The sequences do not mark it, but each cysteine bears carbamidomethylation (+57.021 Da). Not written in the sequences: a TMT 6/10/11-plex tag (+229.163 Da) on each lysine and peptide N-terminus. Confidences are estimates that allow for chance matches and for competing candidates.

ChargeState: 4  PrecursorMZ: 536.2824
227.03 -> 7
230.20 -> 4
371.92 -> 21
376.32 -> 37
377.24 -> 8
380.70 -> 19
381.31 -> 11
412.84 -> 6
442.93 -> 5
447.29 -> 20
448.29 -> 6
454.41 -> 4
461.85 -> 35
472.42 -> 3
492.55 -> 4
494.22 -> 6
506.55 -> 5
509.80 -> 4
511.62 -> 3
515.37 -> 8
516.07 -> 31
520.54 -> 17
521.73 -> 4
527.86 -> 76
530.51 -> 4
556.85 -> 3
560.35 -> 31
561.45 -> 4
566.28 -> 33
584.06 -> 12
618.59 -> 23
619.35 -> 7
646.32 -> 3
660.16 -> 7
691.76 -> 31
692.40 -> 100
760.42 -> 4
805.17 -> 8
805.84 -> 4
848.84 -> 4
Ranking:
1. ELFQHVHDM(+15.99)PESAK | 0.99
Mass error: +1.1 ppm
Share of listed intensity explained: 38%
Source protein: Rho GTPase-activating protein 19 (ARHGAP19, Q14CB8)
Protein positions: 375-388
Species: Homo sapiens
Ion assignments: 376.32 = y1, 461.85 = b9³⁺, 566.28 = b12³⁺, 691.76 = b9²⁺, 618.59 = b8²⁺, 447.29 = y2, 380.70 = y5²⁺, 377.24 = y1 13C, 805.17 = b11²⁺, 448.29 = y2 13C, 442.93 = b5²⁺, 760.42 = y5, 472.42 = b2, 646.32 = y4-NH3

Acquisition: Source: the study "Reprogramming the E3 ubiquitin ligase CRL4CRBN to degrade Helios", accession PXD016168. Source species: Homo sapiens. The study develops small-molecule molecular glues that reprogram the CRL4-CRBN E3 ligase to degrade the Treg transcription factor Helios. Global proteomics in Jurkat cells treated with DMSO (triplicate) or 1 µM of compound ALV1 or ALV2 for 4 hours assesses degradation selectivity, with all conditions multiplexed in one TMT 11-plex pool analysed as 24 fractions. Sample conditions: run type: fraction series; strain: Jurkat; material: cells; health: T-cell acute lymphoblastic leukemia cell line; time: 4 hours; tmt channels: vehicle (DMSO) x3, ALV1 1 µM, ALV2 1 µM; fraction: 6. Digest: trypsin. Mass spectrometer: Orbitrap Fusion Lumos. Fragmentation method: CID. The fragment scans are low resolution (about ±0.5 m/z).